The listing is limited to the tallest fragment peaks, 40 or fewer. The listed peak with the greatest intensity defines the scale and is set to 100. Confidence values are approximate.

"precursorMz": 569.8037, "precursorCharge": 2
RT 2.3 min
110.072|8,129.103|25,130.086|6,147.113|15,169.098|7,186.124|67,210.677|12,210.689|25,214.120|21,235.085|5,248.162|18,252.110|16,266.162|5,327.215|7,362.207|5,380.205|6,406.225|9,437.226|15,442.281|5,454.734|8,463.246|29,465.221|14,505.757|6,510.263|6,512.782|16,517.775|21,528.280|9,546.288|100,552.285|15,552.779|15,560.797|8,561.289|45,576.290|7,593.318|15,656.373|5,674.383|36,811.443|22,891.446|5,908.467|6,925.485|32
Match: NVNHKPSNTK
Est. probability: 99%
Lower-ranked matches: none close
Modified residues: none
Elemental formula: C47H79N17O16
Calculated mass: 1137.5891 Da
Backbone bonds with an ion: 8 of 9
Neutral mass: 1137.593 Da
Stretches of unproven order: P6-S7
Peak annotations: 147.11 -> y1, 248.16 -> y2, 362.21 -> y3, 546.29 -> y5, 674.38 -> y6, 811.44 -> y7, 406.23 -> y7^2, 925.49 -> y8, 463.25 -> y8^2, 512.78 -> y9^2, 214.12 -> b2, 465.22 -> b4, 593.32 -> b5, 891.45 -> b8, 129.10 -> y1-H2O, 130.09 -> y1-NH3, 528.28 -> y5-H2O, 656.37 -> y6-H2O, 908.47 -> y8-NH3, 454.73 -> y8-NH3^2, 576.29 -> b5-NH3, 437.23 -> b8-H2O^2, 186.12 -> a2, 560.80 -> precursor-H2O^2, 561.29 -> precursor-NH3^2, 252.11 -> internal NH, 266.16 -> internal HK, 380.21 -> internal NHK, 110.07 -> immonium H

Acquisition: Organism(s): Homo sapiens. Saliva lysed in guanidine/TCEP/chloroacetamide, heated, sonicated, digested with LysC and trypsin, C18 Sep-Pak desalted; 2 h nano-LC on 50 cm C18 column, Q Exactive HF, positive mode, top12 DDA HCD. Recorded for this sample: material: stimulated saliva; extract: LysC and trypsin digest; method: nano-LC C18 reversed phase, Q Exactive HF, top12 DDA HCD. Dissociation method: HCD.